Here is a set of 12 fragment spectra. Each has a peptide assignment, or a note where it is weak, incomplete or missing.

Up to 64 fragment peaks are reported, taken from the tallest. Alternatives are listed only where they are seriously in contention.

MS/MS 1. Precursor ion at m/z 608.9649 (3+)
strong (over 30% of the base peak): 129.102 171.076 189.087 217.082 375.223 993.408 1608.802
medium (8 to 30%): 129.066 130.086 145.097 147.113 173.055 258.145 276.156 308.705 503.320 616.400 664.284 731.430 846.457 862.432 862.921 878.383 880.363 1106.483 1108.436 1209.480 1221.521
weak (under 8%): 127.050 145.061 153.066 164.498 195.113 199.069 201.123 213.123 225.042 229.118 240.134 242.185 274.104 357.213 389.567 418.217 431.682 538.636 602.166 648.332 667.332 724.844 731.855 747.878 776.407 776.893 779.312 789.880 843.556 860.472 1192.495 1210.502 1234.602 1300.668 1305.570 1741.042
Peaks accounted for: 147.113: y1 | 276.156: y2 | 375.223: y3 | 503.320: y4 | 616.400: y5 | 308.705: y5 2+ | 731.430: y6 | 846.457: y7 | 747.878: y12 2+ | 1608.802: y14 | 217.082: b2 | 274.104: b3 | 880.363: b8 | 1209.480: b11 | 129.102: y1-H2O | 130.086: y1-NH3 | 258.145: y2-H2O | 357.213: y3-H2O | 199.069: b2-H2O | 431.682: b8-H2O 2+ | 189.087: a2 | 145.061: int. DG-CO | 173.055: int. DG | 201.123: int. DI-CO | 229.118: int. DI | 242.185: int. IK | 418.217: int. GGFR
Sequence: TDGGFRMDVDDIKVEK (confidence 0.99)
Precursor error: +0.3 ppm
Share of listed intensity explained: 62%
Taxon: Nitrososphaera viennensis
Observed mass: 1823.873 Da

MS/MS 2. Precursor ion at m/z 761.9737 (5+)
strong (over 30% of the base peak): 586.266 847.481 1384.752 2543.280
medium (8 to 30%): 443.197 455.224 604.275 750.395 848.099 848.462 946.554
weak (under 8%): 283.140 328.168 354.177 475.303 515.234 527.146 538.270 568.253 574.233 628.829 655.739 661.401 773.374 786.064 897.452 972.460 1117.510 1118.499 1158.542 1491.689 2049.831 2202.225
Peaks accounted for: 475.303: y4 | 661.401: y6 | 847.481: y7 | 946.554: y8 | 1384.752: y12 | 750.395: y13 2+ | 786.064: y21 3+ | 848.099: y22 3+ | 604.275: b7 | 1117.510: b12 | 283.140: b4-H2O | 354.177: b5-H2O | 455.224: b6-H2O | 586.266: b7-H2O | 328.168: int. MPV | 443.197: int. PVMD | 515.234: int. WGDR
Sequence: AGATATMPVMDAFWGDRMGQLVDPFGHVWSVATRK (confidence 0.90)
Precursor error: -0.2 ppm
Share of listed intensity explained: 71%
Taxon: Nitrososphaera viennensis
Observed mass: 3804.832 Da

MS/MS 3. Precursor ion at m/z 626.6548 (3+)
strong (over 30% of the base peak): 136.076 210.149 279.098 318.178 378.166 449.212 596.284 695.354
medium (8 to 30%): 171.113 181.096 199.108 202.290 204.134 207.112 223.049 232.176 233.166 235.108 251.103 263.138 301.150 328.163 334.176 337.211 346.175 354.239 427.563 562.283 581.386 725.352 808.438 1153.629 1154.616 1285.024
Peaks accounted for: 204.134: y2 | 318.178: y3 | 596.284: y5 | 695.354: y6 | 808.438: y7 | 279.098: b2 | 378.166: b3 | 725.352: b6 | 301.150: y3-NH3 | 251.103: a2 | 171.113: int. PT-CO | 181.096: int. PT-H2O | 199.108: int. PT | 207.112: int. YA-CO | 235.108: int. YA | 263.138: int. VY | 328.163: int. PTF-H2O | 334.176: int. VYA | 346.175: int. PTF | 136.076: immonium Y
Sequence: YDVYAIPTFIVFMNGK (confidence 0.99)
Precursor error: -0.4 ppm
Share of listed intensity explained: 67%
Taxon: Nitrososphaera viennensis
Observed mass: 1876.943 Da

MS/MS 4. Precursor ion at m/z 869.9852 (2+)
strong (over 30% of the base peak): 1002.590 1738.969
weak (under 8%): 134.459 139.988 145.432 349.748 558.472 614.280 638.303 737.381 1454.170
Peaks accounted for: 1002.590: y9 | 638.303: b6 | 737.381: b7 | 1738.969: p
Sequence: VAGC(cam)LHVTKETGVLVR (confidence 0.60)
Observed mass: 1737.956 Da

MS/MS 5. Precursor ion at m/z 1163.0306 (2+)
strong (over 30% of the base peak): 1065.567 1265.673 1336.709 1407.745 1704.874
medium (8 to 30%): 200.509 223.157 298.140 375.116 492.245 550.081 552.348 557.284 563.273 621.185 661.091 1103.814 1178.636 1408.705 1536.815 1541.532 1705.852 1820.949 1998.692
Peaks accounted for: 492.245: y4 | 563.273: y5 | 1065.567: y9 | 1178.636: y10 | 1265.673: y11 | 1336.709: y12 | 1407.745: y13 | 1536.815: y14 | 1704.874: y16 | 621.185: b6 | 298.140: int. PAE | 375.116: int. DGSD
Sequence: MDGSDDPAEAASLFLELASETR (confidence 0.90)
Precursor error: -0.5 ppm
Share of listed intensity explained: 70%
Taxon: Nitrososphaera viennensis
Observed mass: 2324.047 Da

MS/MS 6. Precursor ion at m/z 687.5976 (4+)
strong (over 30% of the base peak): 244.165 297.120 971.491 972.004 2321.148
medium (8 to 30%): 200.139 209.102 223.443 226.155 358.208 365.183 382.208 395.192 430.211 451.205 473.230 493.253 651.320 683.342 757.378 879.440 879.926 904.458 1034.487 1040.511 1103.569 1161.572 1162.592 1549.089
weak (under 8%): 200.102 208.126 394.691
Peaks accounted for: 244.165: y2 | 358.208: y3 | 473.230: y4 | 757.378: y7 | 904.458: y8 | 1161.572: y10 | 879.440: y15 2+ | 971.491: y17 2+ | 2321.148: y21 | 200.102: b2 | 683.342: b19 3+ | 226.155: y2-H2O | 297.120: b3-NH3 | 651.320: b7-H2O | 394.691: b8-H2O 2+ | 395.192: b8-NH3 2+ | 430.211: b9-H2O 2+ | 209.102: int. AH
Sequence: QANIGNAHAITVC(cam)VHKEFGVQDNPK (confidence 0.90)
Precursor error: +0.1 ppm
Share of listed intensity explained: 67%
Taxon: Nitrososphaera viennensis
Observed mass: 2746.361 Da

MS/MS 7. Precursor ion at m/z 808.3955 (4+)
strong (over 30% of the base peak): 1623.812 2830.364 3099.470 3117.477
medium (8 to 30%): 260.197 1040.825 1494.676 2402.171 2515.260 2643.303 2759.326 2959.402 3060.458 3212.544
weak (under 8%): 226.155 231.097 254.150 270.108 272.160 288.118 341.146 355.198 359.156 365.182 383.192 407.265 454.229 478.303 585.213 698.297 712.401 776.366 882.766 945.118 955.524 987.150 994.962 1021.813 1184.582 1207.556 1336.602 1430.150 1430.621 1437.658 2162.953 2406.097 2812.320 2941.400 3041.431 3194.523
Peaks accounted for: 260.197: y2 | 407.265: y3 | 478.303: y4 | 712.401: y6 | 955.524: y8 | 1623.812: y14 | 994.962: y17 2+ | 2402.171: y21 | 2515.260: y22 | 2759.326: y24 | 2830.364: y25 | 2959.402: y26 | 3060.458: y27 | 3117.477: y28 | 272.160: b3 | 2941.400: y26-H2O | 3099.470: y28-H2O | 254.150: b3-H2O | 383.192: b4-H2O | 454.229: b5-H2O | 698.297: b7-H2O | 231.097: int. TE | 270.108: int. GTE-H2O | 288.118: int. GTE | 341.146: int. PEN | 359.156: int. DKD
Sequence: IGTEADELGTRVSYDGRPENDKDYAAFLK (confidence 0.99)
Precursor error: +0.0 ppm
Share of listed intensity explained: 81%
Taxon: Nitrososphaera viennensis
Observed mass: 3229.553 Da

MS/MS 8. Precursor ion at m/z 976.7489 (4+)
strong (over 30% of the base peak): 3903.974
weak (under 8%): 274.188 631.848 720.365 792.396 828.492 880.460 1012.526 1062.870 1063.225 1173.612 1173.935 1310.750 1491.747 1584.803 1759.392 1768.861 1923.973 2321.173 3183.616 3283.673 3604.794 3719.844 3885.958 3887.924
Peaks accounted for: 274.188: y2 | 828.492: y7 | 631.848: y10 2+ | 1491.747: y13 | 1923.973: y17 | 2321.173: y21 | 3283.673: y30 | 1759.392: y32 2+ | 3604.794: y33 | 3719.844: y34 | 720.365: b7 | 792.396: b15 2+ | 1768.861: b17 | 3903.974: p
Sequence: ALDSPHVGHVVREADNAIVVFGEGGDRYDIPKSEVR (confidence 0.90)
Precursor error: +0.0 ppm
Share of listed intensity explained: 85%
Taxon: Nitrososphaera viennensis
Observed mass: 3902.966 Da

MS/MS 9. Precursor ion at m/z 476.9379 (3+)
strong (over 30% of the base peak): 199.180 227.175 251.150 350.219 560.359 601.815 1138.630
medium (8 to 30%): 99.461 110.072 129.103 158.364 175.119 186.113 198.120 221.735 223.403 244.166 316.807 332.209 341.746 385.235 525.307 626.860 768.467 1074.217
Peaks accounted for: 175.119: y1 | 601.815: y10 2+ | 227.175: b2 | 1138.630: y10-CH4SO | 199.180: a2
Sequence: IIAPIRDM(ox)NLTR (confidence 0.60)
Observed mass: 1427.792 Da

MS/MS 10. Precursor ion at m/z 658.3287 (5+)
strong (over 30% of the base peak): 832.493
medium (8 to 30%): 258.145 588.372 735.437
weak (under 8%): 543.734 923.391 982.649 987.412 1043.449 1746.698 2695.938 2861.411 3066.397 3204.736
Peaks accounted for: 588.372: y5 | 735.437: y6 | 832.493: y7 | 258.145: b3
Sequence: SGIIDFDDFAHSRDHC(cam)LEVQLPFLQSIK (confidence 0.60)
Observed mass: 3286.607 Da

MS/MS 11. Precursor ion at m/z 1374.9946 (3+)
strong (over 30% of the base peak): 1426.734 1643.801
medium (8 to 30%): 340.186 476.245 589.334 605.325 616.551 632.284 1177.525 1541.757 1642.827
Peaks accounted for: 476.245: y4 | 589.334: y5 | 1426.734: y13 | 1541.757: y14 | 1642.827: y15 | 340.186: int. PEI
Sequence: FMPGTFTNPSLPDYM(ox)EPEIVVVTDPQADQQAVIEATR (confidence 0.30); or FM(ox)PGTFTNPSLPDYMEPEIVVVTDPQADQQAVIEATR (confidence 0.25)
Observed mass: 4121.962 Da

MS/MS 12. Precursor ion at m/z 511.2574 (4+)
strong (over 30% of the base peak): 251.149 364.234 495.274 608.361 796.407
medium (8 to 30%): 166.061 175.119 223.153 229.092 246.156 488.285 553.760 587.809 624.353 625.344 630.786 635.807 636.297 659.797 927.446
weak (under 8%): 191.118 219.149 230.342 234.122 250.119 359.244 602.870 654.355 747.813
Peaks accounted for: 175.119: y1 | 246.156: y2 | 359.244: y3 | 488.285: y4 | 625.344: y5 | 796.407: y7 | 927.446: y8 | 659.797: y12 2+ | 251.149: b2 | 364.234: b3 | 624.353: b5 | 223.153: a2 | 229.092: int. GGN
Sequence: IHLM(ox)LVGGNYMGNHELAR as its M+1 isotope (confidence 0.90)
Share of listed intensity explained: 64%
Observed mass: 2041.000 Da (M+1 peak)

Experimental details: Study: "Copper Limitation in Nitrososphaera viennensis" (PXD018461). The sample material stems from Nitrososphaera viennensis EN76. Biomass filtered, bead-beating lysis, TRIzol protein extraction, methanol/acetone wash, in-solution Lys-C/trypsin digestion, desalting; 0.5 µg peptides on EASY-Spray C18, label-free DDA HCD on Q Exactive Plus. Cleavage enzyme: trypsin. Instrument: Q Exactive Plus. The software merged each recognised isotope cluster into one peak at charge 1.